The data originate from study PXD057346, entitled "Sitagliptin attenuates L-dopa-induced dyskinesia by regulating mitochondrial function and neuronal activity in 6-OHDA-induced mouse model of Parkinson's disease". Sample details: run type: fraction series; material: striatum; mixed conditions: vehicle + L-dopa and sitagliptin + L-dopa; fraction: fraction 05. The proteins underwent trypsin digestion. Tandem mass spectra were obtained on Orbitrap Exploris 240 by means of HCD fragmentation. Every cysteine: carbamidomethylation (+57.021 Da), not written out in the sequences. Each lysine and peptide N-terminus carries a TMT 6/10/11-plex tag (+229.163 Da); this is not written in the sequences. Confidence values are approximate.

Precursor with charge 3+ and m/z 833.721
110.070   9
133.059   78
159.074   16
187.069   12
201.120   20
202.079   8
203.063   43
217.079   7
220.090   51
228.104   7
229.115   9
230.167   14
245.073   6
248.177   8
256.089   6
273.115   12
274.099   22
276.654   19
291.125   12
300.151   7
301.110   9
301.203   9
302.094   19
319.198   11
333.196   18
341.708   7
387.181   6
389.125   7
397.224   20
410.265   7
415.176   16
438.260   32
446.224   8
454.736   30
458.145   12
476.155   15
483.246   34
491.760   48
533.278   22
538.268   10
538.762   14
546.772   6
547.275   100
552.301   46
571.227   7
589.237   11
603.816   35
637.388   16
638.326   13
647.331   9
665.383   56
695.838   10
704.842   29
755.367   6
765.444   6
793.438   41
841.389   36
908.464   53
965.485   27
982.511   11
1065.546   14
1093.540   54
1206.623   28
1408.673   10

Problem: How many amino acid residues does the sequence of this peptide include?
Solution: 22 amino acid residues.

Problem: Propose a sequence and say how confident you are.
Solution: AHNLQDGQLSDTGDLGEDIASN (0.99)

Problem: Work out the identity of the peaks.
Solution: 133.059 y1 +N; 220.090 y2 +S; 291.125 y3 +A; 301.203 b1 +A; 438.260 b2 +H; 552.301 b3 +N; 276.654 b3^2+; 665.383 b4 +L; 333.196 b4^2+; 793.438 b5 +Q; 397.224 b5^2+; 908.464 b6 +D; 454.736 b6^2+; 965.485 b7 +G; 483.246 b7^2+; 1093.540 b8 +Q; 547.275 b8^2+; 1206.623 b9 +L; 603.816 b9^2+; 647.331 b10^2+ +S; 1408.673 b11 +D; 704.842 b11^2+; 755.367 b12^2+ +T; 841.389 b14^2+ +GD; 202.079 y2-H2O; 203.063 y2-NH3; 273.115 y3-H2O; 274.099 y3-NH3; 387.181 y4-NH3; 446.224 b6-NH3^2+; 538.268 b8-H2O^2+; 538.762 b8-NH3^2+; 638.326 b10-H2O^2+; 695.838 b11-H2O^2+; 410.265 a2; 637.388 a4; 765.444 a5; 1065.546 a8; 159.074 TG internal; 187.069 GE internal; 201.120 LS internal; 217.079 DT internal; 229.115 DL internal; 245.073 ED internal; 300.151 LGE internal; 301.110 QDG internal; 302.094 GED internal; 389.125 DTGD internal; 415.176 DLGE internal; 110.070 Imm-H; 230.167 cleaved tag

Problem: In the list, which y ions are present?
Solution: y1, y2 and y3.